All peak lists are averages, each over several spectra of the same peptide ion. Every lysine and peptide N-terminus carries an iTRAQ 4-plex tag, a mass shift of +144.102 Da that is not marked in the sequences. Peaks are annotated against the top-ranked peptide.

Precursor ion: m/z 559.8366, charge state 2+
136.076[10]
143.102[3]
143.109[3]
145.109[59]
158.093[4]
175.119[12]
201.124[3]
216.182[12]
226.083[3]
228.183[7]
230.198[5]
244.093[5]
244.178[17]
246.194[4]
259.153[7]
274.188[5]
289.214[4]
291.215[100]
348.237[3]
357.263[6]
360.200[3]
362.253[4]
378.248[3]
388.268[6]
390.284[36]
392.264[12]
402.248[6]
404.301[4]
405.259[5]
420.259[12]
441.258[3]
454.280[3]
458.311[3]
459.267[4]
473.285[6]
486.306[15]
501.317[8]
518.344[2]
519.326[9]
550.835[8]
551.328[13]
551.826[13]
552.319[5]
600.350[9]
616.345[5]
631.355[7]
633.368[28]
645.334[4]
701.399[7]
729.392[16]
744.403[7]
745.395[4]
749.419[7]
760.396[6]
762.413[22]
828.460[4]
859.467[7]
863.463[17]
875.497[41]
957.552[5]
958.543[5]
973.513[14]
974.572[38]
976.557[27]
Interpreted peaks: 291.215 y1+, 390.284 y2+, 519.326 y3+, 633.368 y4+, 762.413 y5+, 875.497 y6+, 244.178 b1+, 357.263 b2+, 486.306 b3+, 600.350 b4+, 729.392 b5+, 828.460 b6+, 274.188 y1-NH3+, 501.317 y3-H2O+, 616.345 y4-NH3+, 744.403 y5-H2O+, 216.182 a1+, 458.311 a3+, 701.399 a5+, 550.835 prec-H2O++, 551.328 prec-NH3++, 226.083 internal EN-H2O, 244.093 internal EN, 145.109 cleaved tag, 551.826 prec-NH3++ M+1, 552.319 prec-NH3++ M+2, 745.395 y5-H2O+ M+1
Assignment: VLENEVK - 0.99
Calculated monoisotopic mass: 1117.6587 Da

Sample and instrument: The sample was taken from Plasmodium falciparum. The peptide ions were fragmented by HCD.